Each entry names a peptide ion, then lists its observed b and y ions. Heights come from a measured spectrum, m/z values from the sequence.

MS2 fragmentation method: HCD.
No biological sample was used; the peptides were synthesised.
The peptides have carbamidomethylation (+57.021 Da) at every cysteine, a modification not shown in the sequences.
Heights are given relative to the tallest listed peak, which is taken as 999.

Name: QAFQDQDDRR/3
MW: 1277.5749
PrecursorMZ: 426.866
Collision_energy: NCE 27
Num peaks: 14
166.114 250 y2 2+
175.119 60 y1
200.103 40 b2
223.627 410 y3 2+
281.141 30 y4 2+
331.220 160 y2
345.170 559 y5 2+
347.171 40 b3
402.683 779 y6 2+
446.247 30 y3
466.713 699 y7 2+
540.247 999 y8 2+
552.739 40 b9 2+
575.765 300 y9 2+

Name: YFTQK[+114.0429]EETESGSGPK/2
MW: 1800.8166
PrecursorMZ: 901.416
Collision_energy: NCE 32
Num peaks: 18
244.166 130 y2
301.187 200 y3
311.139 400 b2
388.219 90 y4
412.187 130 b3
445.241 160 y5
532.273 280 y6
631.797 130 y11 2+
661.315 190 y7
695.826 60 y12 2+
746.350 260 y13 2+
762.363 410 y8
782.383 70 b5
891.405 579 y9
1020.448 999 y10
1262.586 639 y11
1390.645 80 y12
1491.692 190 y13

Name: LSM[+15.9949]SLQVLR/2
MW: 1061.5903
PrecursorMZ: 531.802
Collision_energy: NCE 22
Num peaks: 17
175.119 220 y1
201.123 260 b2
288.203 230 y2
348.159 140 b3
387.271 200 y3
431.744 999 y7 2+
435.191 110 b4
475.260 789 y8 2+
515.330 569 y4
548.275 120 b5
628.414 220 y5
676.333 70 b6
715.446 709 y6
775.402 80 b7
862.482 370 y7
888.486 70 b8
949.514 220 y8

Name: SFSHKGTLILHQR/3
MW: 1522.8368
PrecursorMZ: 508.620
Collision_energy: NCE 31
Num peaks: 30
175.119 245 y1
220.622 245 y3 2+
235.108 224 b2
277.164 245 y4 2+
303.178 245 y2
322.140 20 b3
333.706 102 y5 2+
373.185 20 b7 2+
390.248 41 y6 2+
429.727 163 b8 2+
440.236 856 y3
459.199 61 b4
469.283 102 y8 2+
486.269 163 b9 2+
533.330 245 y9 2+
553.320 999 y4
587.294 61 b5
601.859 163 y10 2+
611.341 41 b11 2+
644.315 20 b6
645.375 571 y11 2+
666.405 285 y5
718.910 41 y12 2+
745.363 82 b7
779.489 41 y6
858.447 204 b8
937.558 143 y8
971.531 122 b9
1065.653 41 y9
1084.615 20 b10

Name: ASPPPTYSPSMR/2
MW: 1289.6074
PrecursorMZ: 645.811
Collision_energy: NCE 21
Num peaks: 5
518.250 20 y9 2+
566.776 999 y10 2+
610.292 10 y11 2+
938.440 20 y8
1035.493 40 y9

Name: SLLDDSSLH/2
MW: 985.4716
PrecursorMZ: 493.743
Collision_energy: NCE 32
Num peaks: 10
156.077 989 y1
201.123 839 b2
269.161 210 y2
356.193 130 y3
393.685 60 y7 2+
443.225 250 y4
558.252 370 y5
631.293 40 b6
673.279 869 y6
786.363 999 y7